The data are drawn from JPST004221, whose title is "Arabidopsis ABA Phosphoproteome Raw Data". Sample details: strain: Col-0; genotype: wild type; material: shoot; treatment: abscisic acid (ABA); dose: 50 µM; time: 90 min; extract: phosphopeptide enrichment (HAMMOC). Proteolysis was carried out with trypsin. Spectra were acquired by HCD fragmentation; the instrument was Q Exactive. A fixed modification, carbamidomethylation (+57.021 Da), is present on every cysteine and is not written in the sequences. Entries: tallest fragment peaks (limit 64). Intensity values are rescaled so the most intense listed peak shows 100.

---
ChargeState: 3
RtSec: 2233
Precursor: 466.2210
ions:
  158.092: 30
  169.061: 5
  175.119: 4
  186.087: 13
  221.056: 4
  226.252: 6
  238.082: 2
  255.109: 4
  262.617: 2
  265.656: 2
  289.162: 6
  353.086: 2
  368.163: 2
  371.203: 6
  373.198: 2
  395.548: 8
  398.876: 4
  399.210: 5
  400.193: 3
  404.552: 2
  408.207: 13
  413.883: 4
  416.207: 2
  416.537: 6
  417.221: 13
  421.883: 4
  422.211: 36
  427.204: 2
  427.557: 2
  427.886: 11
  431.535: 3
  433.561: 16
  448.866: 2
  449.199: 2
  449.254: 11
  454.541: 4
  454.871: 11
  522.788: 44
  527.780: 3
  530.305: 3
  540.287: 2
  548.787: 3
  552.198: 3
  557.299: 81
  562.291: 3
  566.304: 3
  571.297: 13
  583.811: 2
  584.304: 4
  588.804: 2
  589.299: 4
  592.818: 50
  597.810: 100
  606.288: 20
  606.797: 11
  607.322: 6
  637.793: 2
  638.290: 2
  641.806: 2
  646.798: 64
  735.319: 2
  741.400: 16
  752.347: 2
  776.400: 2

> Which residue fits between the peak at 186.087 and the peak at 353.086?
Observed 166.999, residue mass 166.998, matched to serine (S) with phosphorylation.

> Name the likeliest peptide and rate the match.
1. NAS(+79.97)FRPNIQNR (prob. 0.99)

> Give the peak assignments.
* 175.119 = y(1)
* 289.162 = y(2)
* 417.221 = y(3)
* 530.305 = y(4)
* 265.656 = y(4)(2+)
* 741.400 = y(6)
* 371.203 = y(6)(2+)
* 449.254 = y(7)(2+)
* 522.788 = y(8)(2+)
* 606.288 = y(9)(2+)
* 641.806 = y(10)(2+)
* 186.087 = b(2)
* 353.086 = b(3)
* 399.210 = y(3)-H2O
* 400.193 = y(3)-NH3
* 557.299 = y(9)-H3PO4(2+)
* 592.818 = y(10)-H3PO4(2+)
* 169.061 = b(2)-NH3
* 255.109 = b(3)-H3PO4
* 158.092 = a(2)
* 433.561 = prec-H3PO4(3+)

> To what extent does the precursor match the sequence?
Theoretical m/z = 466.2209, thus error = +0.2 ppm.

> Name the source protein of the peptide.
(thale cress) hypothetical protein (AT9943_LOCUS5108, A0A7G2E7S7), residues 97 to 107; it is shared, with other genes numbering 4.

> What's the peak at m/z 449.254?
m/z 449.254: y(7)(2+), the last 7 residues (RPNIQNR), charge 2+.

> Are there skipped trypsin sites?
None.